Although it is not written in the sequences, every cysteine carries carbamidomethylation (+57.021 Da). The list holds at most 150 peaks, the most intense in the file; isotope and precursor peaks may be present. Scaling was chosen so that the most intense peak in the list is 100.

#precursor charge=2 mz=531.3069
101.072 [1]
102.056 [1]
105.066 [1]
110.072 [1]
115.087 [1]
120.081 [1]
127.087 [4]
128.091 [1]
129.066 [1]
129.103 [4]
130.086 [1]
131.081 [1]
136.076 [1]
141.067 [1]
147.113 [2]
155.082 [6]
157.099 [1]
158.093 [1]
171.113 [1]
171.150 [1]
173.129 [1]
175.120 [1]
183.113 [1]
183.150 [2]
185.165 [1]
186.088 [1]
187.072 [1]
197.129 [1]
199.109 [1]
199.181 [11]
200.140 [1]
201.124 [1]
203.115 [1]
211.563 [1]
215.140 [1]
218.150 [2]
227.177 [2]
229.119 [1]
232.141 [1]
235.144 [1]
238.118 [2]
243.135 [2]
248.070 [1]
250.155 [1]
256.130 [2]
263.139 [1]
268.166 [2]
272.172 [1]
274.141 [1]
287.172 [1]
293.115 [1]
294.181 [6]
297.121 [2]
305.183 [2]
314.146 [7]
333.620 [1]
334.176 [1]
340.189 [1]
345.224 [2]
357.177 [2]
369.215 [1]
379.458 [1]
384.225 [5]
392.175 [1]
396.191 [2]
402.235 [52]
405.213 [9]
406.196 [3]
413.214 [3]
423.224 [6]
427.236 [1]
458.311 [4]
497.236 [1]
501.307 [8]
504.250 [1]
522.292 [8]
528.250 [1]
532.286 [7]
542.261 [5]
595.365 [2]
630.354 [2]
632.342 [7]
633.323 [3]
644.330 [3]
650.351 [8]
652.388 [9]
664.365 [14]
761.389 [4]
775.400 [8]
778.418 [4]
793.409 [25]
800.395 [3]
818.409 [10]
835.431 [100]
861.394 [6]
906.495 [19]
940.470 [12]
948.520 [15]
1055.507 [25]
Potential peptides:
1. LIGQQVEFK (confidence 0.99)
Modifications: none; Chemical formula: C49H80N12O14; Theoretical neutral mass: 1060.5917 Da; Error: +7.1 ppm; Share of listed intensity explained: 44%; Backbone bonds with an ion: 7 of 8; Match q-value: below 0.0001; Precursor neutral mass: 1060.599 Da; Stretches of unproven order: G3-Q4
Peaks accounted for: 101.072 = immonium Q | 102.056 = immonium E | 120.081 = immonium F | 129.103 = y1-H2O | 130.086 = y1-NH3 | 147.113 = y1 | 158.093 = int GQ-CO | 171.113 = int IG | 186.088 = int GQ | 199.181 = a2 | 201.124 = int VE-CO | 227.177 = b2 | 229.119 = int VE | 294.181 = y2 | 314.146 = int GQQ | 357.177 = int QVE | 405.213 = y3-H2O | 406.196 = y3-NH3 | 413.214 = int GQQV | 423.224 = y3 | 504.250 = int QVEF | 522.292 = y4 | 632.342 = y5-H2O | 633.323 = y5-NH3 | 650.351 = y5 | 761.389 = y6-NH3 | 818.409 = y7-NH3 | 835.431 = y7 | 948.520 = y8
Probably mixed in: GPLEYVPSAK (2+), giving 155.082 = b2 | 218.150 = y2 | 268.166 = b3 | 305.183 = y3 | 402.235 = y4 | 501.307 = y5 | 664.365 = y6 | 793.409 = y7 | 906.495 = y8

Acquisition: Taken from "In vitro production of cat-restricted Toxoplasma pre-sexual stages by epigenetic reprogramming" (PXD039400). Organisms in this study: Homo sapiens and Toxoplasma gondii RH. Recorded for this sample: strain: RH AP2XII-1 mAID / AP2XI-2 mAID; material: infected human foreskin fibroblast cells; genotype: AP2XII-1 and AP2XI-2 conditional double knockdown (auxin-inducible degron); treatment: indole-3-acetic acid (AP2 depletion); time: 48 h; medium: DMEM with 10% fetal bovine serum. The sample was digested using trypsin. Spectra were acquired on Q Exactive HF.